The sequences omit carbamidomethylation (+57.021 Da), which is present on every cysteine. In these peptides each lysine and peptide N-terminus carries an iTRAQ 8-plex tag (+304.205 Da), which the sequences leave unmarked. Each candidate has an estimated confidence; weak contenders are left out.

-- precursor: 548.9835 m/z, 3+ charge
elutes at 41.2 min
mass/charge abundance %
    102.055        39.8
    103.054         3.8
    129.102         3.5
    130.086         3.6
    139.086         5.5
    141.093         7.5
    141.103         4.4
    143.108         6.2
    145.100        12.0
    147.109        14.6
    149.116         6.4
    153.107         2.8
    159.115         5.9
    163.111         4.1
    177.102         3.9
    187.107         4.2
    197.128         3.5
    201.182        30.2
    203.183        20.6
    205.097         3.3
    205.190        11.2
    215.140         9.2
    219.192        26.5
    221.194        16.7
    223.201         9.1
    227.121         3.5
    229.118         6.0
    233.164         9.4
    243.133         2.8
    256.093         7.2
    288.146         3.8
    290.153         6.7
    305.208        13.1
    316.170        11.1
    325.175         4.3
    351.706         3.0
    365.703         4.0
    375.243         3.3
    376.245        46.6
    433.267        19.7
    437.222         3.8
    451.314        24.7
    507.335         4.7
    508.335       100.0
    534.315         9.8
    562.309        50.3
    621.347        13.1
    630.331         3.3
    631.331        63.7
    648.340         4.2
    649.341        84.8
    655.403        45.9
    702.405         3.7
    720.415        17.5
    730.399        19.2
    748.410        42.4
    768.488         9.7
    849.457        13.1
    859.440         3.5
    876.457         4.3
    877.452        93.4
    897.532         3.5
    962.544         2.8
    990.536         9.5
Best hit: AGESVELFGK
Conf.: very strong
Mods: only the fixed ones | Molecular formula: C60[13C]14H121N17[15N]2O22 | Calculated mass: 1643.9344 Da | Intensity explained: 72% | Backbone bonds with an ion: 9 of 9 | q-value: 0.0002 | From protein: Myosin light chain kinase, smooth muscle (MYLK, A0A452ET89) | Location: 1232-1241 | Measured neutral mass: 1643.929 Da
Identified fragments: {"451.31": "y1", "508.34": "y2", "655.40": "y3", "768.49": "y4", "897.53": "y5", "376.25": "b1", "433.27": "b2", "562.31": "b3", "649.34": "b4", "748.41": "b5", "877.45": "b6", "990.54": "b7", "631.33": "b4-H2O", "730.40": "b5-H2O", "859.44": "b6-H2O", "534.32": "a3", "621.35": "a4", "720.42": "a5", "849.46": "a6", "962.54": "a7", "177.10": "int(FG-CO)", "187.11": "int(SV)", "205.10": "int(FG)", "229.12": "int(VE)", "243.13": "int(EL)", "102.06": "E immonium", "305.21": "whole tag"}

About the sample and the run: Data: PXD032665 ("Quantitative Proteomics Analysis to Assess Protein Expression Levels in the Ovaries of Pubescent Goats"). The biological material was derived from Capra hircus. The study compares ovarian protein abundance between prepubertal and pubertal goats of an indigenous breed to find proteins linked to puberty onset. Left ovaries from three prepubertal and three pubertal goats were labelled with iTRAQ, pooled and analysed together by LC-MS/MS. Conditions of this sample: strain: Anhui white goat; material: ovary; itraq mix: prepubertal and pubertal ovaries. Proteolysis was carried out with trypsin. The mass spectrometer was Q Exactive HF.